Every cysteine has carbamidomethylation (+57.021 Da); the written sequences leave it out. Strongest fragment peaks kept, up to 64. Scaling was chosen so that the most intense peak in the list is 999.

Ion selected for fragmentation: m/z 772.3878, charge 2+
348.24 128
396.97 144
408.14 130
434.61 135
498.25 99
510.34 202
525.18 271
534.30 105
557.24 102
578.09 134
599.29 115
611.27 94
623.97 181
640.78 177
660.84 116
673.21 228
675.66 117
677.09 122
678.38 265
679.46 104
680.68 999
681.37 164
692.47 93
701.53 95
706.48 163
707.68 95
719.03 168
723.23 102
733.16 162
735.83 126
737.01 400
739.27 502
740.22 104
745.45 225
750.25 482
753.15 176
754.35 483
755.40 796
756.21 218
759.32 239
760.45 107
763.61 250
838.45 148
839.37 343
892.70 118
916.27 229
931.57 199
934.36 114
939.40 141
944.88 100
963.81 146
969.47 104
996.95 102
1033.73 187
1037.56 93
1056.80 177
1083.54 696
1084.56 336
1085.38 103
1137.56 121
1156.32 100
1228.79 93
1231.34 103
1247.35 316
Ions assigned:
| m/z | ion |
|---|---|
| 680.68 | y12²⁺ |
| 1083.54 | y10 |
| 739.27 | y6 |
| 1084.56 | y10 isotope |
| 763.61 | precursor-H2O²⁺ |
| 623.97 | y11²⁺ |
| 706.48 | b7 |
| 838.45 | y7 |
| 939.40 | y8 |
| 408.14 | y3 |
| 934.36 | b9 |
| 740.22 | y6 isotope |
Peptide call: IALYGSTVETTNM[Oxidation]K
P(correct): 0.99
Competing matches: none
Formula: C66H110N16O24S
Theoretical neutral mass: 1542.7600 Da
Explained intensity: 29%
Bonds covered: 8 of 13
From protein: PITH domain-containing protein (KP509_33G013600, A0A8T2QP74)
Protein positions: 152-165
Neutral mass: 1542.761 Da
Stretches of unproven order: I1-A2, G5-S6, N12-K14

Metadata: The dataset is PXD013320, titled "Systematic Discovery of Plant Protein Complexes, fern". Material from Ceratopteris richardii was analysed. Sample conditions: run type: fraction series; material: frond extract; extract: native extract, size exclusion chromatography. Protein cleavage by trypsin. Mass spectrometer used: Orbitrap Fusion. Expect fragment mass errors of up to 0.5 m/z.